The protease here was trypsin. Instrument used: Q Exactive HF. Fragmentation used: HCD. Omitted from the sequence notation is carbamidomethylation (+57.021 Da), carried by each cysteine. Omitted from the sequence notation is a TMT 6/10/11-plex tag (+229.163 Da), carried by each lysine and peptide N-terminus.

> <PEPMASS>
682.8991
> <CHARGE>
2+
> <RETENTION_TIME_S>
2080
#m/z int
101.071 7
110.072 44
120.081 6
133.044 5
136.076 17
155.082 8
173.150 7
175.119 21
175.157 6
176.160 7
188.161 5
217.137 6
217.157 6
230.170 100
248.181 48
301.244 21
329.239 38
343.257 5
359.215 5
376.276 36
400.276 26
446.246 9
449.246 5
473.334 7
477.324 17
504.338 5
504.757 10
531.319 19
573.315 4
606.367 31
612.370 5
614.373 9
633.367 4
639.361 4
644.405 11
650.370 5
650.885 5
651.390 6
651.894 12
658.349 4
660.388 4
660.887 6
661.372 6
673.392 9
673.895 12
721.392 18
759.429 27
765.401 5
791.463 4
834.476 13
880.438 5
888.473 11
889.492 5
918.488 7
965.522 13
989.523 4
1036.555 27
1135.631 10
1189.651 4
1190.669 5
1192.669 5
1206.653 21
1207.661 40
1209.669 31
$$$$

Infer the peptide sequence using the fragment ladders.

Precursor at m/z 682.8991 and 2+, hence neutral mass 1363.784 Da.

y series read C-terminus first; origin at water plus a proton (19.018):
y1 376.276: +357.258 = K(+229.16)
y2 477.324: +101.048 = T
y3 606.367: +129.043 = E
y4 721.392: +115.025 = D
y5 834.476: +113.084 = L/I
y6 965.522: +131.046 = M
y7 1036.555: +71.033 = A
From the last y ion to the intact peptide (MH+): 328.24 = V with the terminal +229.16

b ions in order from the N-terminus, measured from a proton (1.007):
b1 329.239: +328.232 = V with the terminal +229.16
b2 400.276: +71.037 = A
b3 531.319: +131.043 = M
b4 644.405: +113.086 = L/I
b5 759.429: +115.024 = D
b6 888.473: +129.044 = E
b7 989.523: +101.050 = T
Remaining mass between the last b ion and MH+ - H2O: 357.26 = K(+229.16)

The spectrum matches VAMIDETK, whose calculated mass is 1363.779 Da. Caveat: nothing in these steps tells L from I.

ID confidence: 99%
Ion assignments: {"whole tag": 230.170, "a1": 301.244, "b1": 329.239, "y1": 376.276, "b2": 400.276, "y2": 477.324, "b3": 531.319, "y3": 606.367, "b4": 644.405, "prec-H2O^2": 673.895, "y4": 721.392, "b5": 759.429, "y5": 834.476, "b6": 888.473, "y6": 965.522, "b7": 989.523, "y7": 1036.555}